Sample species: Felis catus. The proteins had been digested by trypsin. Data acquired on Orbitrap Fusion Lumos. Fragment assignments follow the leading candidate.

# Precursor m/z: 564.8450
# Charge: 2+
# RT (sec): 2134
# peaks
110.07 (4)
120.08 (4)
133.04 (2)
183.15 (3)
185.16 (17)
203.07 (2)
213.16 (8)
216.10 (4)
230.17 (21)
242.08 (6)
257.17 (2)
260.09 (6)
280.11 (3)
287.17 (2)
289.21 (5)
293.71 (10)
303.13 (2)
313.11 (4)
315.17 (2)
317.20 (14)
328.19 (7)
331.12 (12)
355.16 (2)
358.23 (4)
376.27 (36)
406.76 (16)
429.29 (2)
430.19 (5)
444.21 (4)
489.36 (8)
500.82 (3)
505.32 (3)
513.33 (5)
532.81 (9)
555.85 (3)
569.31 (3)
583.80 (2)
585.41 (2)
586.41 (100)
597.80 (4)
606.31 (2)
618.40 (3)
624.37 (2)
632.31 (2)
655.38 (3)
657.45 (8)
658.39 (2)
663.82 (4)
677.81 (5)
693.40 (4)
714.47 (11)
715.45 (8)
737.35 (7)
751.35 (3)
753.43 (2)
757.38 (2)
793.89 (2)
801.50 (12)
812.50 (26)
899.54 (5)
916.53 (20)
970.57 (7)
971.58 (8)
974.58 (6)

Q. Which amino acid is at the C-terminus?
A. Lysine, K.

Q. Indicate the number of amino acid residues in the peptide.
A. Its length is 9 residues.

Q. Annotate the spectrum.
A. 376.27 is y1, 489.36 is y2, 586.41 is y3, 657.45 is y4, 714.47 is y5, 801.50 is y6, 916.53 is y7, 213.16 is b2, 328.19 is b3, 185.16 is a2, 203.07 is int DS, 216.10 is int SGA, 242.08 is int DSG-H2O, 260.09 is int DSG, 331.12 is int DSGA, 230.17 is whole tag

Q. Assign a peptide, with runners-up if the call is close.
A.
  VLDSGAPIK[TMT6plex] (prob. 99%)

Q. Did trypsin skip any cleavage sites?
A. None present.